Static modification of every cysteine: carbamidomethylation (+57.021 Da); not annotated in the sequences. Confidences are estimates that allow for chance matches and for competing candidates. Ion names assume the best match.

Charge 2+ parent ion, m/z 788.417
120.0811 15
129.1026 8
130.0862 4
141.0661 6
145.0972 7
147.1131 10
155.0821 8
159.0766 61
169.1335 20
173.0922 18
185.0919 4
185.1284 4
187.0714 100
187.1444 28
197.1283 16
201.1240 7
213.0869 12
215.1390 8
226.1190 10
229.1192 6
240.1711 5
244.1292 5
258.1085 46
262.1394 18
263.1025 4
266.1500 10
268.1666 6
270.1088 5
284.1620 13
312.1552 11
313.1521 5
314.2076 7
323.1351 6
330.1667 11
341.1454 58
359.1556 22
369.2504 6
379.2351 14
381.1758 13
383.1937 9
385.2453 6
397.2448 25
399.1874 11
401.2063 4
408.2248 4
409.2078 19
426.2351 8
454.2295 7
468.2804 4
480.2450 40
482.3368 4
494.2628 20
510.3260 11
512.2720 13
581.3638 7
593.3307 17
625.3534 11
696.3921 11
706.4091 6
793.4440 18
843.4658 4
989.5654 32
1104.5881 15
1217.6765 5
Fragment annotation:
b2: 187.0714
a2: 159.0766
b4-H2O: 341.1454
b3: 258.1085
y4: 480.2450
y9: 989.5654
internal-TI-CO: 187.1444
internal-PVSL: 397.2448
b4: 359.1556
internal-PV-CO: 169.1335
y3: 409.2078
y7: 793.4440
internal-AT: 173.0922
y2: 262.1394
y5: 593.3307
internal-PV: 197.1283
imm F: 120.0811
y10: 1104.5881
internal-PVS: 284.1620
internal-DP: 213.0869
internal-TID: 330.1667
internal-PVSLI: 510.3260
internal-DPV: 312.1552
internal-DPVS: 399.1874
y1: 147.1131
internal-PVS-H2O: 266.1500
internal-TI: 215.1390
internal-AT-H2O: 155.0821
y1-H2O: 129.1026
internal-SL: 201.1240
b5-H2O: 454.2295
internal-SLI: 314.2076
internal-PVSLIA: 581.3638
internal-AT-CO: 145.0972
y6: 706.4091
internal-SLIA: 385.2453
internal-ID: 229.1192
y2-H2O: 244.1292
y11: 1217.6765
internal-DP-CO: 185.0919
internal-FD: 263.1025
internal-IA: 185.1284
y1-NH3: 130.0862
Proposed peptides:
1) DAATIDPVSLIAFDK, very high, 99%
PTMs: none
Elemental formula: C71H114N16O24
Calculated mass: 1574.8192 Da
Share of listed intensity explained: 82%
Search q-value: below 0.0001
Protein: Large ribosomal subunit protein uL4 (rplD, B4F1I5)
Taxon: Proteus mirabilis

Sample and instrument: The study covers Candida albicans and Proteus mirabilis HI4320. Conditions of this sample: strain: HI4320; medium: KBM cell culture medium; treatment: none (unconditioned medium); time: 5 h. Enzymatic digestion was performed using trypsin. Source instrument: Q Exactive HF.